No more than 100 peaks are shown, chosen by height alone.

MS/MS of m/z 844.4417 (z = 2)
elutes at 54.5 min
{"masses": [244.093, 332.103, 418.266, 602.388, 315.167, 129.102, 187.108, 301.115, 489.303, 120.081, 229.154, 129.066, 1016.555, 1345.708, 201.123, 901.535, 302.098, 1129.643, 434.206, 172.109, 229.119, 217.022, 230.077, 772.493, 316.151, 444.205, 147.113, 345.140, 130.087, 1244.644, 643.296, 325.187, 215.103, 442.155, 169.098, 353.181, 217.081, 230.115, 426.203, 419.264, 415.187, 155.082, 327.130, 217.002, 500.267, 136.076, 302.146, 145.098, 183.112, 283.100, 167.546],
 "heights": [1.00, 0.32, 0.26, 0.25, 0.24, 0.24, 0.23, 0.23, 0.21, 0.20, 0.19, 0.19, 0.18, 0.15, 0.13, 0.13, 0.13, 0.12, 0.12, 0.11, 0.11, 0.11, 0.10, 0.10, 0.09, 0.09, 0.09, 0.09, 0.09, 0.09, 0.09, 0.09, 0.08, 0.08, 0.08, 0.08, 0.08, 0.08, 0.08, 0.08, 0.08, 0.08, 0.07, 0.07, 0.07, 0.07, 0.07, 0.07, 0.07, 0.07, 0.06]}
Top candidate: AGDVTDIDEGILAGTLK
Estimated probability: 99%
Chemical formula: C72H122N18O28
Monoisotopic mass: 1686.8676 Da
Precursor mass error: +0.7 ppm
Intensity explained: 59%
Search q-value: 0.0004
Cleavage: one end was not made by the enzyme
Explained peaks: b(2) 129.066 | y(1)-H2O 129.102 | y(1)-NH3 130.087 | y(1) 147.113 | internal VT-H2O 183.112 | internal DV-CO 187.108 | internal VT 201.123 | internal DV 215.103 | internal TD 217.081 | internal DI 229.119 | internal AGT 230.115 | b(3) 244.093 | internal DEG 302.098 | internal DVT 316.151 | y(4) 418.266 | b(5)-H2O 426.203 | b(5) 444.205 | y(5) 489.303 | y(10)-NH3++ 500.267 | y(6) 602.388 | y(8) 772.493 | y(9) 901.535 | y(10) 1016.555 | y(11) 1129.643 | y(13) 1345.708

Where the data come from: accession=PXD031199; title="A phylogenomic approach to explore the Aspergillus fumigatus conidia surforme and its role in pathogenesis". Sample details: material: conidial surface peptides (trypsin shaving); medium: potato dextrose agar. Digestion: trypsin. Instrument used: Q Exactive HF.